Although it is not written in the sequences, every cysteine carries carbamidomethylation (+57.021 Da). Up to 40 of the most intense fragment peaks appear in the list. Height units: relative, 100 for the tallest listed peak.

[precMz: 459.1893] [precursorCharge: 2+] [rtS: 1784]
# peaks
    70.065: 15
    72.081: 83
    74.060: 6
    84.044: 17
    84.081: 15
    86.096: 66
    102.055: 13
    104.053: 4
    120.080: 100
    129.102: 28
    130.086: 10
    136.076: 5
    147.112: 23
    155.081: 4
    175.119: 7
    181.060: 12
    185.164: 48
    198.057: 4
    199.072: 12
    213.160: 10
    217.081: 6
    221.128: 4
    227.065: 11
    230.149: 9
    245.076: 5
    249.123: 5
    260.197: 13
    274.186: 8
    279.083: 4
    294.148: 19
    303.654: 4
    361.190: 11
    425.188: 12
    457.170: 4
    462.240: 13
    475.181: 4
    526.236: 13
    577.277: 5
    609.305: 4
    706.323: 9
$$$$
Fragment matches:
Imm-T 74.060
Imm-E-18 84.044
Imm-K-17 84.081
a(1) 102.055
Imm-M 104.053
Imm-F 120.080
y(1)-18 129.102
y(1)-17 130.086
y(1) 147.112
a(2) 217.081
b(2)-18 227.065
y(2)-64 230.149
b(2) 245.076
y(2) 294.148
y(3)-64 361.190
y(3) 425.188
y(4)-64 462.240
b(4)-18 475.181
y(4) 526.236
y(5)-64 609.305
Candidate sequences: {"EDFTMM(+15.99)K": "95%"}
Modifications: oxidation on M6
Formula: C38H60N8O14S2
Monoisotopic mass: 916.3670 Da
Precursor error: -3.3 ppm
Bond coverage: 5 of 6
Protein: Glycogen [starch] synthase, muscle (GYS1, P13807)
Position in protein: 423-429
Organism: Homo sapiens
Order taken from the database: E1-D2

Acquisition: Organisms in this study: Caenorhabditis elegans and Homo sapiens. Protease for the digest: trypsin. These are HCD spectra acquired on Q Exactive HF.